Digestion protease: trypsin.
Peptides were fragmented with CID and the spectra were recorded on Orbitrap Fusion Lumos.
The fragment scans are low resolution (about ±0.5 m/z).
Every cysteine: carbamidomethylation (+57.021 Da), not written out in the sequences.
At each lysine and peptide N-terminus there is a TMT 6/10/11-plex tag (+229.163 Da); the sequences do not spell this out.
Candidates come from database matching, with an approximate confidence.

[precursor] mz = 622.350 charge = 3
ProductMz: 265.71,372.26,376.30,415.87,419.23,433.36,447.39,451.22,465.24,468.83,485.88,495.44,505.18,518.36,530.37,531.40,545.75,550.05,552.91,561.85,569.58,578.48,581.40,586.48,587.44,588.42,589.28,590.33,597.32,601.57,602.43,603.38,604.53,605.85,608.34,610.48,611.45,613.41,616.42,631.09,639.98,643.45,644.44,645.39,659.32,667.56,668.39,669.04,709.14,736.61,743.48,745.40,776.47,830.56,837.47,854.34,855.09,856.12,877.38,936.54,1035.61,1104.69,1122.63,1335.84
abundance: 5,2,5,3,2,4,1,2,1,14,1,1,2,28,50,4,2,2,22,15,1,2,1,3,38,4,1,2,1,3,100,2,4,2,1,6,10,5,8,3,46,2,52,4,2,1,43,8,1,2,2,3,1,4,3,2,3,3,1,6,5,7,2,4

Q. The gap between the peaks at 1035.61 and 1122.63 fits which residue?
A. The gap equals 87.02 and corresponds to serine (S), which has a residue mass of 87.03.

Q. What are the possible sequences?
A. GSFGMQVVSVGGPGK
Match probability: 0.99

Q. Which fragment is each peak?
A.
376.30,y1
433.36,y2
530.37,y3
265.71,y3++
587.44,y4
644.44,y5
743.48,y6
830.56,y7
415.87,y7++
578.48,b4
837.47,b6
936.54,b7
468.83,b7++
1035.61,b8
518.36,b8++
1122.63,b9
561.85,b9++
611.45,b10++
639.98,b11++
1335.84,b12
668.39,b12++
745.40,b14++
1104.69,b9-H2O
552.91,b9-H2O++
602.43,b10-H2O++
736.61,b14-H2O++
616.42,precursor-H2O+++
531.40,y3 isotope
588.42,y4 isotope
645.39,y5 isotope

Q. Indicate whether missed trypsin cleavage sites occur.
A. Zero.

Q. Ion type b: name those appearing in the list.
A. b4, b6, b7, b8, b9, b10, b11, b12 and b14.

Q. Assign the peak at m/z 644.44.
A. m/z 644.44 corresponds to y5, i.e. the last 5 residues (GGPGK), charge 1+.